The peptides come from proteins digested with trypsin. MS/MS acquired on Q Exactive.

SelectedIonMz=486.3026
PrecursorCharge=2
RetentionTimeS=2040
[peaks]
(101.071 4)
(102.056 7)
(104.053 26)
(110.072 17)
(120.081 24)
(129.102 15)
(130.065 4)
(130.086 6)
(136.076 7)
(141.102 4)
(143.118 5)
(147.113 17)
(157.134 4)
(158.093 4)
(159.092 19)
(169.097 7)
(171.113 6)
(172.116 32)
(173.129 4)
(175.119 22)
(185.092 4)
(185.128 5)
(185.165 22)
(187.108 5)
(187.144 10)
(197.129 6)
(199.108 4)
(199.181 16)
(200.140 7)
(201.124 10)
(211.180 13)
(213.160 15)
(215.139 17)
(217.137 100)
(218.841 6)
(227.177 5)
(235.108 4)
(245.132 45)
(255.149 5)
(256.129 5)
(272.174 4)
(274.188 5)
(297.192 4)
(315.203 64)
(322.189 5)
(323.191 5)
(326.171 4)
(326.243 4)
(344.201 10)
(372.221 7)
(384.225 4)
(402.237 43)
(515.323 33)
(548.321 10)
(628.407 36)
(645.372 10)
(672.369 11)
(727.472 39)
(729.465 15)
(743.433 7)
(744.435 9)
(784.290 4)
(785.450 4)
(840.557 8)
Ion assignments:
147.113: y1
315.203: y3
402.237: y4
515.323: y5
628.407: y6
727.472: y7
840.557: y8
245.132: b2
344.201: b3
129.102: y1-H2O
130.086: y1-NH3
200.140: y2-H2O
201.124: y2-NH3
297.192: y3-H2O
384.225: y4-H2O
217.137: a2
141.102: internal-PA-CO
169.097: internal-PA
185.092: internal-SP
185.165: internal-LV-CO
199.181: internal-II-CO
213.160: internal-LV
227.177: internal-II
256.129: internal-SPA
326.243: internal-LVI
104.053: imm M
Best candidate: MLVIISPAK - 0.99
Chemical formula: C45H82N10O11S
Calculated mass: 970.5885 Da
Matched intensity: 62%
Bond coverage: 7 of 8
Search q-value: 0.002
Precursor neutral mass: 970.591 Da